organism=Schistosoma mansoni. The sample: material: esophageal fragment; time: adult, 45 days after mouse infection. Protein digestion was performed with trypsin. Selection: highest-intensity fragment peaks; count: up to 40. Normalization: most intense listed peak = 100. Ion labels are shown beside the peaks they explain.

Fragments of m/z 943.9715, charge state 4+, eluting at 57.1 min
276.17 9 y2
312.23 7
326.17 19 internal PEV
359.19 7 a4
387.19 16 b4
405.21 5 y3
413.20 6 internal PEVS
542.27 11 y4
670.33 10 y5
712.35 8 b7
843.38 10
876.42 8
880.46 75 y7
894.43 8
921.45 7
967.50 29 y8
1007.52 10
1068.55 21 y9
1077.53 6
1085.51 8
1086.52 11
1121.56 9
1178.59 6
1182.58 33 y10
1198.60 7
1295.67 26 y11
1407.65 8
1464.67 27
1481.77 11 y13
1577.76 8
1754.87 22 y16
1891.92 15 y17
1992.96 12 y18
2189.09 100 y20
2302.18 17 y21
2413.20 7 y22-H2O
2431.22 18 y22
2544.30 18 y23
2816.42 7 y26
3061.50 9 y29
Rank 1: SGLEPEVSSASNALEIPVTHGSESVLNTSPIQHETR
Confidence: confident
Next best: nothing close
Modified residues: none; Calculated mass: 3771.8551 Da; Intensity explained: 78%; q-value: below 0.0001; Taxon: Schistosoma mansoni; Observed mass: 3771.857 Da; Residues whose order the peaks leave open: S1-E4, P5-V7, S8-A10, S11-A13, P17-V18, G21-E23, S24-V25, P30-I31, T35-R36